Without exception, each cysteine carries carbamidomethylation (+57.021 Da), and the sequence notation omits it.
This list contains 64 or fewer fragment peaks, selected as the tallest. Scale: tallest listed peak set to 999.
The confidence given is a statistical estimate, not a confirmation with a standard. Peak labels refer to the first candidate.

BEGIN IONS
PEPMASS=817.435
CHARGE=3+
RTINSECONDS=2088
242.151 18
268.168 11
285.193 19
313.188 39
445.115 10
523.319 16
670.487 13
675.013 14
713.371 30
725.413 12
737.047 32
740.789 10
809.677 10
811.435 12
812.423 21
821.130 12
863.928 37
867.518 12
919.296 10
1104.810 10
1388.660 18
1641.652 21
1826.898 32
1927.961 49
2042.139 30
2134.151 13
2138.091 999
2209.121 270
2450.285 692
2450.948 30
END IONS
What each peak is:
2138.091 → y21
2209.121 → y22
1927.961 → y19
313.188 → b4
737.047 → y22(3+)
1826.898 → y18
285.193 → a4
242.151 → b3
523.319 → b6
725.413 → b8
811.435 → precursor-H2O(3+)
Best candidate: AGIAPLTTDGVNASAGGVQINDPRR
Conf.: 60%
Also possible: another sequence or form [40%]

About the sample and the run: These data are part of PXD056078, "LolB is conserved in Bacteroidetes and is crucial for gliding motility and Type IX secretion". Species: Flavobacterium johnsoniae. Digestion: trypsin. Instrument = timsTOF Pro.